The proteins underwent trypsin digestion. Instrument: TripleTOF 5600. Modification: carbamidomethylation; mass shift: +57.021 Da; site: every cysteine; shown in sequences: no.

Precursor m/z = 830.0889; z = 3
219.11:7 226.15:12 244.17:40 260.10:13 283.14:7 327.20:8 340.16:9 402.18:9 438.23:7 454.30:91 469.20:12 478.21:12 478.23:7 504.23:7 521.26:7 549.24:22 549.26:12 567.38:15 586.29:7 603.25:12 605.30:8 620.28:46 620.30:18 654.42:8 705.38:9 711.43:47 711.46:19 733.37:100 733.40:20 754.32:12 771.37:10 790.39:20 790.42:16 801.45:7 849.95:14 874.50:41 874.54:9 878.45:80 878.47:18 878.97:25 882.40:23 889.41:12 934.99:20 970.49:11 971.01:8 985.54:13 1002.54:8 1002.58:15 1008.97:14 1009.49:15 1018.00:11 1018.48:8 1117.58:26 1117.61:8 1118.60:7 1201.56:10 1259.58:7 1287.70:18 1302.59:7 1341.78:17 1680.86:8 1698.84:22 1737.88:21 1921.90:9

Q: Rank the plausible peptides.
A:
- AFMQAAIGPGQEGLDQYGSIPLPK: 99%

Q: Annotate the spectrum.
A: b2 219.11; y2-18 226.15; y2 244.17; int. MQ 260.10; int. GPGQ 340.16; y4 454.30; int. PGQEG 469.20; b4 478.21; b5 549.24; y5 567.38; b6-17 603.25; b6 620.28; y6 654.42; y7 711.43; b7 733.37; b8 790.39; y16^2 849.95; y8 874.50; y17^2 878.45; y18^2 934.99; y19^2 970.49; y9-17 985.54; y9 1002.54; y10 1117.58; b12 1201.56; y12 1287.70; y16-18 1680.86; y16 1698.84; y17-18 1737.88; b19 1921.90

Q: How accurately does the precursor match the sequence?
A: theoretical_mz=830.0895; error=-0.8 ppm.

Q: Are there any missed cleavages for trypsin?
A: None were missed.

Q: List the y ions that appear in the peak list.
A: y2, y4, y5, y6, y7, y8, y9, y10, y12, y16, y17, y18 and y19.